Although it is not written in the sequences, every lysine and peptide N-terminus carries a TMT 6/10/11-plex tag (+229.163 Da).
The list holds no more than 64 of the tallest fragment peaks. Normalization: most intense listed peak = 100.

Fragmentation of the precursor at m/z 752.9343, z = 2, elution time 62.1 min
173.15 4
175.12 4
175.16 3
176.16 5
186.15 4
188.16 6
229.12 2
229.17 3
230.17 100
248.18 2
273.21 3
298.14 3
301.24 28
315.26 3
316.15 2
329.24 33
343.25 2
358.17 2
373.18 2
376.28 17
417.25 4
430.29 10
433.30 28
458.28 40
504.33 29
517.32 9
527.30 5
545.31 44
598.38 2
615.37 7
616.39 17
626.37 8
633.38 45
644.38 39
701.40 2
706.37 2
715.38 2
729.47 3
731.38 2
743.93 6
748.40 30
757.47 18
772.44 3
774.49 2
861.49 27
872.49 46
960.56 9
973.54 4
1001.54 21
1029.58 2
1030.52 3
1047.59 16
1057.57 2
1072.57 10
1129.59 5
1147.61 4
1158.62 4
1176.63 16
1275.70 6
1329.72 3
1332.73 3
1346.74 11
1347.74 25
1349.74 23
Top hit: VESVIDEAGK
Confidence: 0.99
Modified residues: only the fixed ones; Matched intensity: 83%; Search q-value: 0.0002; Protein match: Microtubule-associated protein futsch (futsch, Q9W596); Precursor neutral mass: 1503.854 Da
Peak identities:
229.12 → internal-ID
230.17 → cleaved tag
298.14 → internal-ESV-H2O
301.24 → a1
316.15 → internal-ESV
329.24 → b1
376.28 → y1
430.29 → a2
433.30 → y2
458.28 → b2
504.33 → y3
517.32 → a3
527.30 → b3-H2O
545.31 → b3
615.37 → y4-H2O
616.39 → a4
626.37 → b4-H2O
633.38 → y4
644.38 → b4
729.47 → a5
731.38 → y5-NH3
743.93 → precursor-H2O++
748.40 → y5
757.47 → b5
861.49 → y6
872.49 → b6
960.56 → y7
973.54 → a7
1001.54 → b7
1029.58 → y8-H2O
1047.59 → y8
1072.57 → b8
1129.59 → b9
1158.62 → y9-H2O
1176.63 → y9

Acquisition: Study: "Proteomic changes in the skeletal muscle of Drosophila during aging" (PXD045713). The sample material stems from Drosophila melanogaster. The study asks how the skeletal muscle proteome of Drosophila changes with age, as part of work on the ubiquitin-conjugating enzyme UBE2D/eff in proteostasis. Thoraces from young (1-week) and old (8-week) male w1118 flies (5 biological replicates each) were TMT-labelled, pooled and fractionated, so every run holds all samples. Recorded for this sample: run type: fraction series; strain: w1118; material: thorax (skeletal muscle), male; mixed conditions: age 1 week and 8 weeks; fraction: 8. The digesting enzyme was trypsin. The instrument was Orbitrap Fusion, and the fragmentation method was HCD.